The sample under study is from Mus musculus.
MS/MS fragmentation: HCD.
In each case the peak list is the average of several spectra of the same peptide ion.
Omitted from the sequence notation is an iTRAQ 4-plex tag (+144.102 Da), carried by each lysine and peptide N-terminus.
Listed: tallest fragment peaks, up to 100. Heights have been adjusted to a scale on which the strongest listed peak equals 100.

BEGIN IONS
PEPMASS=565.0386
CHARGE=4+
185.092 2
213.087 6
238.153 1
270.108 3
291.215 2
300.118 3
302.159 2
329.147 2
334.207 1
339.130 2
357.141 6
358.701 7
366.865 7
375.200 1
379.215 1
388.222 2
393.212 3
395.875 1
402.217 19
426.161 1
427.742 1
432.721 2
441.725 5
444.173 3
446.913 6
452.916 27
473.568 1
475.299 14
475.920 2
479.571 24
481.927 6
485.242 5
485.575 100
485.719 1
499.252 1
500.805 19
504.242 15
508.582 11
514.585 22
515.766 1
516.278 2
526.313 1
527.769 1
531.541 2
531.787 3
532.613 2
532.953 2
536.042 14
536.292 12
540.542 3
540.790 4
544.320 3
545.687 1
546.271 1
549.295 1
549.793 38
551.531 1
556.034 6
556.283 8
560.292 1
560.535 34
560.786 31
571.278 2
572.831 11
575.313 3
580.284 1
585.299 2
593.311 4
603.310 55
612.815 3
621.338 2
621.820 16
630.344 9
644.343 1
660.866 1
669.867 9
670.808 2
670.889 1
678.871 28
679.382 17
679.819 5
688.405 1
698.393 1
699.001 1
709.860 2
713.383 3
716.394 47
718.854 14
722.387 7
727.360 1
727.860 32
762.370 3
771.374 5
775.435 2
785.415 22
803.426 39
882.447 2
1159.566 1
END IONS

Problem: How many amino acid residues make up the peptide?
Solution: It contains 17 residues.

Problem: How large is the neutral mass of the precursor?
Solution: Taking the proton mass 1.00728 off the m/z and then multiplying by 4 gives 2256.125 Da.

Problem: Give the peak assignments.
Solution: 185.092 (internal-SP), 213.087 (internal-PD), 238.153 (y3^2), 270.108 (internal-PDG), 291.215 (y1), 300.118 (internal-SPD), 329.147 (internal-GSPS), 357.141 (internal-SPDG), 366.865 (y7^3), 375.200 (b2), 395.875 (y8^3), 475.299 (y3), 485.575 (y11^3), 500.805 (y7-H3PO4^2), 504.242 (b3), 514.585 (y12^3), 540.542 (p-H3PO4^4), 540.790 (y7-H2O^2), 544.320 (y4-H3PO4), 549.793 (y7^2), 560.535 (p-H2O^4), 560.786 (p-NH3^4), 572.831 (y9-H3PO4^2), 575.313 (a4), 585.299 (y14^3), 593.311 (y8^2), 603.310 (b4), 612.815 (y9-H2O^2), 621.820 (y9^2), 630.344 (y10-H3PO4^2), 678.871 (y11-H3PO4^2), 679.382 (y11-H3PO4^2 M+1), 688.405 (a5), 716.394 (b5), 718.854 (y11-H2O^2), 722.387 (y12-H3PO4^2), 727.860 (y11^2), 762.370 (y12-H2O^2), 771.374 (y12^2), 775.435 (a6), 785.415 (b6-H2O), 803.426 (b6), 1159.566 (b10)

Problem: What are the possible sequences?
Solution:
* TEEVLSPDGSPSKS[+79.9663]PSK (confidence 0.90)
* TEEVLSPDGSPS[+79.9663]KSPSK (confidence 0.05)
These differ only in where the modification sits.

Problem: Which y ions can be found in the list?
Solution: y1, y3, y7, y8, y9, y11, y12 and y14.

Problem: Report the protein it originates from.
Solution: Gamma-adducin (Add3, Q9QYB5), residues 668 to 684.

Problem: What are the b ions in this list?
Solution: b2, b3, b4, b5, b6 and b10.